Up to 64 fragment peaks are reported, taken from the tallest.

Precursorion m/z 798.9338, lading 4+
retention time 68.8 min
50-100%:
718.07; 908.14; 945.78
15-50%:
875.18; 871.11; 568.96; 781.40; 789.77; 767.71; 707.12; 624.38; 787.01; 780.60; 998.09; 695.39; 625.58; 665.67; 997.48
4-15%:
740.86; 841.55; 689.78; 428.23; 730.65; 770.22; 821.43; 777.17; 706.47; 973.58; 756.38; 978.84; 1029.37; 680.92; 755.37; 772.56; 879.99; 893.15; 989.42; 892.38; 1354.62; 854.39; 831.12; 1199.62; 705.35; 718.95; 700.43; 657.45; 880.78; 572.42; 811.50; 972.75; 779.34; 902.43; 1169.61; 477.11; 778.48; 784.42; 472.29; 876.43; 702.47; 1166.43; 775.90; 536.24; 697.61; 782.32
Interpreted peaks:
- 568.96: y11^2
- 718.07: y14^2 +GQL
- 767.71: y15^2 +V
- 892.38: y17^2 +YS
- 665.67: y19^3 +PI
- 875.18: y24^3
- 908.14: y25^3 +V
- 945.78: y26^3 +I
- 978.84: y27^3 +V
- 472.29: b5
- 1199.62: b11
- 705.35: b13^2 +PI
- 879.99: b16^2 +YSV
- 1029.37: b19^2 +GQL
- 821.43: b15-H2O^2
- 871.11: b16-H2O^2
- 787.01: b14^2 or y22^3
- 997.48: y19^2 or b28^3
Best match: SGDVIVTYNHIPIYSVGQLPPLVGDTRPGK (90%)
Mods: none
Chemical formula: C145H230N38O43
Error: +2.6 ppm
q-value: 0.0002
Source protein: Probable periplasmic serine endoprotease DegP-like (BAE27_11610, A0A1E7YVL6)
Protein's organism: Acidithiobacillus caldus
Neutral mass: 3191.706 Da
Order not shown by the fragments: S1-D3, T7-I11, P12-I13, Y14-S15, G17-L19, P20-K30

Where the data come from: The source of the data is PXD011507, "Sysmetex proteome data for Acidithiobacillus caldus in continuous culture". The sample originates from Acidithiobacillus caldus. Reference proteome of the acidophilic sulfur-oxidising bacterium Acidithiobacillus caldus grown axenically in continuous culture, part of a biomining project studying planktonic and biofilm cells of single and mixed acidophile cultures on chalcopyrite. Experimental condition: strain: DSM 8584; genome: GCF_000175575.2; setting: axenic continuous culture, 38 °C; medium: Mackintosh basal salt medium with 5 mM potassium tetrathionate, pH 2.0. The protease used was trypsin. Spectra from LTQ Orbitrap Elite, fragmentation method CID. Fragment tolerance: 0.5 m/z.